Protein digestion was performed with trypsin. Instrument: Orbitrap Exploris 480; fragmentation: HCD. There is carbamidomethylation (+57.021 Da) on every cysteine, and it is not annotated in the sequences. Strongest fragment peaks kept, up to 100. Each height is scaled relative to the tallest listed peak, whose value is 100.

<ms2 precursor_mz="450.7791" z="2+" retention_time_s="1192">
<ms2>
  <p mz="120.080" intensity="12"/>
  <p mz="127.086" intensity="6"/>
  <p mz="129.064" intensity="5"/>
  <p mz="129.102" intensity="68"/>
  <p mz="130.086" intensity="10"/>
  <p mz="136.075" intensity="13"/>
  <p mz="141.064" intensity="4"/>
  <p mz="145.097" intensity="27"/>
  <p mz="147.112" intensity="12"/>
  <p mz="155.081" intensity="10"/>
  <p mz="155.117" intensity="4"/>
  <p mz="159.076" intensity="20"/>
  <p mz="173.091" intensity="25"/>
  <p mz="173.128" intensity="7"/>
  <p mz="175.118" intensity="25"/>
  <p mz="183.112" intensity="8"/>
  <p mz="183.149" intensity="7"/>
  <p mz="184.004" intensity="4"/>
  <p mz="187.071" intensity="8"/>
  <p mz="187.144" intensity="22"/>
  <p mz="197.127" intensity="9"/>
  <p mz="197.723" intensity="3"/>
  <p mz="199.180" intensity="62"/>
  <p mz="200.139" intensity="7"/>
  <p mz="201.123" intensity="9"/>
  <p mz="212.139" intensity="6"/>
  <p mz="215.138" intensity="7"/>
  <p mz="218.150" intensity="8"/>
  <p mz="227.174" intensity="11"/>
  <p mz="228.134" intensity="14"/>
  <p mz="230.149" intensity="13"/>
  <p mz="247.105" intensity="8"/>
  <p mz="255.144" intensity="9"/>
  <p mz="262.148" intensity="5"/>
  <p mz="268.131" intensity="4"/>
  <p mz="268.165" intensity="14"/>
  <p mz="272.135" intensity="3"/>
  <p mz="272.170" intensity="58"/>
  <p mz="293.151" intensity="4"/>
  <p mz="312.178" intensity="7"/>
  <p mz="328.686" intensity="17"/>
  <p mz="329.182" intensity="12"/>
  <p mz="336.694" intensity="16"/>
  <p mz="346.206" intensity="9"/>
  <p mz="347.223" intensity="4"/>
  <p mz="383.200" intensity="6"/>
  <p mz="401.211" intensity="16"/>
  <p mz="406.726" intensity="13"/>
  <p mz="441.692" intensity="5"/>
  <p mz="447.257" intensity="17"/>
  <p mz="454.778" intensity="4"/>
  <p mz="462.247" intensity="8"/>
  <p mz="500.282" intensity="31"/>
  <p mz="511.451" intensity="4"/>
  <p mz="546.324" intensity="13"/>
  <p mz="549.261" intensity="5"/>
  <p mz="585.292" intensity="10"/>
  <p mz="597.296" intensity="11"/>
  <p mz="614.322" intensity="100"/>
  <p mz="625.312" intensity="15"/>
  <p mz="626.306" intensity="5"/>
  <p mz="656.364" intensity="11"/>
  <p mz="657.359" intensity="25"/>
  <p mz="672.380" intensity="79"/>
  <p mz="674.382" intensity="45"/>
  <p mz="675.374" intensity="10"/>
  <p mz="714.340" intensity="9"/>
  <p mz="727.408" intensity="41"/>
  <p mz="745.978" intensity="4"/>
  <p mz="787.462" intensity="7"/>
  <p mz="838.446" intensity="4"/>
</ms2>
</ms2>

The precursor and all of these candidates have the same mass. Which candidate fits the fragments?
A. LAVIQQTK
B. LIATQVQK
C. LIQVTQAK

LIQVTQAK, option C. The b and y ions that match come to 2 for A, 4 for B and 8 for C.

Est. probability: 0.99
Assigned peaks: y1-H2O 129.10; y1-NH3 130.09; y1 147.11; a2 199.18; y2-H2O 200.14; y2-NH3 201.12; y2 218.15; b2 227.17; y6-H2O^2 328.69; y3-NH3 329.18; y3 346.21; y4 447.26; y5 546.32; y6-H2O 656.36; y6-NH3 657.36; y6 674.38; y7 787.46